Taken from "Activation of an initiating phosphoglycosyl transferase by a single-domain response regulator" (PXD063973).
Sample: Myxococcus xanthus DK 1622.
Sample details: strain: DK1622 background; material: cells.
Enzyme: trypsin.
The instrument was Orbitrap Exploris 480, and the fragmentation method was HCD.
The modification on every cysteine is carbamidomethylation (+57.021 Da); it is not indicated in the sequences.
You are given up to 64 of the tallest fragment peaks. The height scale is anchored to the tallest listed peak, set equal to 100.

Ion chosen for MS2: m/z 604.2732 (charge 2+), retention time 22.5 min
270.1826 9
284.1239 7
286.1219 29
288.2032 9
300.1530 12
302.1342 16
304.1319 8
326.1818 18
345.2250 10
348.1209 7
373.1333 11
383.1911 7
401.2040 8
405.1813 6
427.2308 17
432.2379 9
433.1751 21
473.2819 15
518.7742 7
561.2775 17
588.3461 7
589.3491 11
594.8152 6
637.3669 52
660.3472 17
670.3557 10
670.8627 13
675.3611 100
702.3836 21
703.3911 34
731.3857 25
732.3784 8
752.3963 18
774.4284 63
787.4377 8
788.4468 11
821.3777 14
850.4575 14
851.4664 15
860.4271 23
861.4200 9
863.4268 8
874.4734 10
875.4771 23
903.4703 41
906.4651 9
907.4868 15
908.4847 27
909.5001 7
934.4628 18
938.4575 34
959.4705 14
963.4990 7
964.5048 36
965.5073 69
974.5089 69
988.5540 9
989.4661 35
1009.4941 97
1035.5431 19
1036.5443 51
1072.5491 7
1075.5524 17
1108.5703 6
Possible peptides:
1. SMEEAVEWAR (prob. 90%)
Modified residues: none
Elemental formula: C51H78N14O18S
Monoisotopic mass: 1206.5339 Da
Protein match: DGPF domain protein (MXAN_6510, Q1CY90)
Position in protein: 86-95
Organism: Myxococcus xanthus
Stretches of unproven order: S1-M2, W8-R10
Fragment annotation:
ion	m/z
y(3)	432.2379
y(4)	561.2775
y(5)	660.3472
y(6)	731.3857
y(7)	860.4271
y(8)	989.4661
b(3)	348.1209